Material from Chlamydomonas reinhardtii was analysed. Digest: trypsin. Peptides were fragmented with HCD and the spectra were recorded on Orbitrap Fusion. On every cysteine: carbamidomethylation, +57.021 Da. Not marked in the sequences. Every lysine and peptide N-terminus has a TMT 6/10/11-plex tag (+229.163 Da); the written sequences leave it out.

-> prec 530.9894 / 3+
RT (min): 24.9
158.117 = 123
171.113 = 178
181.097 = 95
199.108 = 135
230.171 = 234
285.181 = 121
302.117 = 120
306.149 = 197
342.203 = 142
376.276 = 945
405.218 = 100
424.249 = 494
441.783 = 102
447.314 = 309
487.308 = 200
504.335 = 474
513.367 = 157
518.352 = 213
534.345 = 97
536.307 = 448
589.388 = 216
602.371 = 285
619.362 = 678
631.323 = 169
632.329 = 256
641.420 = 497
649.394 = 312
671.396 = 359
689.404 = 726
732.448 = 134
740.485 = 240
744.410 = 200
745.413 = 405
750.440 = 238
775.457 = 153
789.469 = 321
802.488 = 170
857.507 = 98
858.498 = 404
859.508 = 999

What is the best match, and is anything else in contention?
  SLTASLGLDQK	high, 99%

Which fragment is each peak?
376.276 is y1, 504.335 is y2, 619.362 is y3, 732.448 is y4, 789.469 is y5, 602.371 is b4, 689.404 is b5, 802.488 is b6, 859.508 is b7, 487.308 is y2-NH3, 671.396 is b5-H2O, 171.113 is LG internal, 230.171 is intact tag